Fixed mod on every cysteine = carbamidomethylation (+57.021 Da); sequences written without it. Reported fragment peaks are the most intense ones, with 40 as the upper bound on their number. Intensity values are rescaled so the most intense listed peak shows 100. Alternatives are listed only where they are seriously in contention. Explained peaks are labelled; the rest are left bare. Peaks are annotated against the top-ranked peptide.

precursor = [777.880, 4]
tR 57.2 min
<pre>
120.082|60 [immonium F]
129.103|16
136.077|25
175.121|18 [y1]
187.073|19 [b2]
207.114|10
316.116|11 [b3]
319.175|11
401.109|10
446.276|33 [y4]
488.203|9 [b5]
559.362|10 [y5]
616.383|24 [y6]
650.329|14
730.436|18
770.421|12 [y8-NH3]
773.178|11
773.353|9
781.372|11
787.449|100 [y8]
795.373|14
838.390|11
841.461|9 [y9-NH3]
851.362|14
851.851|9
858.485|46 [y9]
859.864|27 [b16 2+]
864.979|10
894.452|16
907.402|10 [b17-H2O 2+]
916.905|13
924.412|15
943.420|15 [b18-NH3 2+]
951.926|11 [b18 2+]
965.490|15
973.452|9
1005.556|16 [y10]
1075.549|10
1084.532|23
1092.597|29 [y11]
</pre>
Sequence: ADEATTQKQSGEDNQDLAISFAGNGLSALR selected as M+1 - very low; else ADEATTQKQSGEDN[Deamidated]QDLAISFAGNGLSALR - very low; else ADEATTQKQSGEDNQ[Deamidated]DLAISFAGNGLSALR - very low; else ADEATTQKQ[Deamidated]SGEDNQDLAISFAGNGLSALR - very low
Protein match: Defensin alpha 5 (DEFA5, Q01523)
Species: Homo sapiens
Neutral mass: 3107.491 Da (M+1 peak)

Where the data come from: Sampled organism(s): Homo sapiens. The digest was prepared with trypsin. Spectra were acquired by HCD fragmentation.